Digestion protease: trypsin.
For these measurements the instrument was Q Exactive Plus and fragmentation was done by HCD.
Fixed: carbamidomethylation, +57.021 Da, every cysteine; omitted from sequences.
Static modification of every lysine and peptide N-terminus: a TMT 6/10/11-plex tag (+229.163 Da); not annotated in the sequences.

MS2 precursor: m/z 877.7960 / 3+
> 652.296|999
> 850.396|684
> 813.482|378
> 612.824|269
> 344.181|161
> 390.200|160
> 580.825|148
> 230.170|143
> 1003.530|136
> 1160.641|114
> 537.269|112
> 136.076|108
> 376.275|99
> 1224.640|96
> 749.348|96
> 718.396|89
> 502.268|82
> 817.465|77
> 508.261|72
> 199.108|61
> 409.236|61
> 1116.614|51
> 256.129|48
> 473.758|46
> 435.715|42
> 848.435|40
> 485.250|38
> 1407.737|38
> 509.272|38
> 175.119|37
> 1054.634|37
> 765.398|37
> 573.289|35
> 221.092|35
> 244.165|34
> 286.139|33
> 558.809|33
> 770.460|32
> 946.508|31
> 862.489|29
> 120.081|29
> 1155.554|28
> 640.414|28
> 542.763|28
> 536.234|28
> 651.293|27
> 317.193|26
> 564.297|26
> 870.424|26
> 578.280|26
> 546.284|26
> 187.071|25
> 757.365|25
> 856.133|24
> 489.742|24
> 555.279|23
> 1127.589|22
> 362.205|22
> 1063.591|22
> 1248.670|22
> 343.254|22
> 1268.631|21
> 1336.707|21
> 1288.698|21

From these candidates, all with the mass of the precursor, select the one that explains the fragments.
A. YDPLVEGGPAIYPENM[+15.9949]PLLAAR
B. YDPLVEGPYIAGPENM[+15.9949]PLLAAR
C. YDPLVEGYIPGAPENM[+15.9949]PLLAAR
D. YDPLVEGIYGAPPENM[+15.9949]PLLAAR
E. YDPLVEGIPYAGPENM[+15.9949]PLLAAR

Answer: D
Matching b and y ions: 10 for A, 10 for B, 10 for C, 15 for D and 11 for E.

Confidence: near certain
Fragment assignments: 612.824: y11^2 | 580.825: y11-CH4SO^2 | 230.170: cleaved tag | 1003.530: b7 | 1160.641: y11-CH4SO | 136.076: imm Y | 1224.640: y11 | 718.396: b4 | 817.465: b5 | 508.261: b2 | 1116.614: b8 | 1407.737: b11 | 175.119: y1 | 286.139: int(VEG) | 946.508: b6 | 640.414: y6 | 317.193: y3 | 564.297: y10^2 | 1127.589: y10 | 1063.591: y10-CH4SO | 1336.707: b10 | 1288.698: y13-CH4SO